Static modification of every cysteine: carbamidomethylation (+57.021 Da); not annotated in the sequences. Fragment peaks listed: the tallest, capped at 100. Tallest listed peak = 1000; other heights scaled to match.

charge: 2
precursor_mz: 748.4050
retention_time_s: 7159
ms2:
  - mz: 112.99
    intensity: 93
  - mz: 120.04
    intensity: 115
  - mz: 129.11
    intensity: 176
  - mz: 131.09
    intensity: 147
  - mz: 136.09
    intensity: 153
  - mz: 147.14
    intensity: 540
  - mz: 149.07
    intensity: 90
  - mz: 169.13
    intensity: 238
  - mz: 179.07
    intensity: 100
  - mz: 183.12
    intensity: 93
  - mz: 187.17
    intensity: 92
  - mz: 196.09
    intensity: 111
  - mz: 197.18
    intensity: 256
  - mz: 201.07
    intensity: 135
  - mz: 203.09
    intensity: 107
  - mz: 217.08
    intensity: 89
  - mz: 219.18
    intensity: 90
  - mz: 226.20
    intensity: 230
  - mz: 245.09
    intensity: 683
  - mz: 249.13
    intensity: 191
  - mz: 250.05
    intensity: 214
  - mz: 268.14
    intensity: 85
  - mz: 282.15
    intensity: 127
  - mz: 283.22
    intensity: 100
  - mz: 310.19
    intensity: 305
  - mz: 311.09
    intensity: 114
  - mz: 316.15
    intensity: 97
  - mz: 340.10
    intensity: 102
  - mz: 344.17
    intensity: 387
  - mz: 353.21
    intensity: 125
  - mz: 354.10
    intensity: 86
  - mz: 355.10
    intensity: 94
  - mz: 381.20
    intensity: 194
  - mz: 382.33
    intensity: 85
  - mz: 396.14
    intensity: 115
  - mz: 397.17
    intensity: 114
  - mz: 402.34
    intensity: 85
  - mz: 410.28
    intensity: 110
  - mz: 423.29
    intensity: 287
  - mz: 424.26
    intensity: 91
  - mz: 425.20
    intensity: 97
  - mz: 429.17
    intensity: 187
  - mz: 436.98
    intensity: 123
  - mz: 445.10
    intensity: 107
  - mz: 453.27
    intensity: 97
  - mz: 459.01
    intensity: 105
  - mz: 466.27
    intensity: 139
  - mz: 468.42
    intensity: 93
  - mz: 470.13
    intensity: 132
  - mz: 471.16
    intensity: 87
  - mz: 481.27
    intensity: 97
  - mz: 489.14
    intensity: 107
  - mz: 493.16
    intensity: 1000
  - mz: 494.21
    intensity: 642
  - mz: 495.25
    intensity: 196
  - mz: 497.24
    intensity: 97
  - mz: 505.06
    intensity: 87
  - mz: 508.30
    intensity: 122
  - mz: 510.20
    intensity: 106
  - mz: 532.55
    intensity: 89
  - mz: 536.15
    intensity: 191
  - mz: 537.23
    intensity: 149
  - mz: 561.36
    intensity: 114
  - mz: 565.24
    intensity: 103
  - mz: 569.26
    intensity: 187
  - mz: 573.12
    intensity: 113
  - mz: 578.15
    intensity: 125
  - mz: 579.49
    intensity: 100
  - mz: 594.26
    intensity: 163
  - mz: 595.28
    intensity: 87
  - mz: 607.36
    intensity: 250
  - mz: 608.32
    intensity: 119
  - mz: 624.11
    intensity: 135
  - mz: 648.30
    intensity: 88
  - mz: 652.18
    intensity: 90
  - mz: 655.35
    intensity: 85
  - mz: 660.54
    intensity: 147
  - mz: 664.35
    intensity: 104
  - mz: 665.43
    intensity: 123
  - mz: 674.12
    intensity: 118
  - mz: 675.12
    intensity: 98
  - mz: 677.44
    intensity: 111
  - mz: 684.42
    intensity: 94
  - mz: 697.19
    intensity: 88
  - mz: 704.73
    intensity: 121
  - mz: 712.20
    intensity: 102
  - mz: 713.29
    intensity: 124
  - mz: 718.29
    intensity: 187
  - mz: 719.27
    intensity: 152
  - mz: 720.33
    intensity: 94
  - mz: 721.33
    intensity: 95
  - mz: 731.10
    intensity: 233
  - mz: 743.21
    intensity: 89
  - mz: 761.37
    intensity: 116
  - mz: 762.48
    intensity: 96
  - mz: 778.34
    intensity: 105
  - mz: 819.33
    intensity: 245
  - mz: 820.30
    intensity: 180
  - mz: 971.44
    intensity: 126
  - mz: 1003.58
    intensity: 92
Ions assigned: y2 (249.13); b3 (282.15); a4 (353.21); b4 (381.20); y3 (396.14); a5 (466.27); y4 (493.16); b6 (607.36); b6 13C (608.32); b7 (664.35); y6 (718.29); b8-NH3 (761.37); b8 (778.34); b10 (1003.58)
Likeliest peptide: LAPVLLGNPQPM(+15.99)VM, confident
Calculated monoisotopic mass: 1494.7938 Da
Precursor mass error: +1.1 ppm
Share of listed intensity explained: 18%
From protein: Anaphase-promoting complex subunit 1 (Anapc1, P53995)
Location: 1931-1944
Observed mass: 1494.795 Da
Order taken from the database: L1-P3, P9-Q10, V13-M14

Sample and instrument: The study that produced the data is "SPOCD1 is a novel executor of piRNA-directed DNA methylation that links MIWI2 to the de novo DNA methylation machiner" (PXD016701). The sample is from Mus musculus. The study asks how the piRNA-guided protein MIWI2 directs de novo DNA methylation of young transposable elements in male foetal germ cells. Anti-HA affinity purifications from foetal testes of mice carrying HA-tagged SPOCD1 were compared with the same purification from wild-type testes to find SPOCD1-associated proteins, with lysates treated with benzonase. Proteins were subjected to digestion with trypsin. Spectra were recorded on Orbitrap Fusion Lumos using HCD fragmentation. Fragment m/z values are accurate only to about 0.5.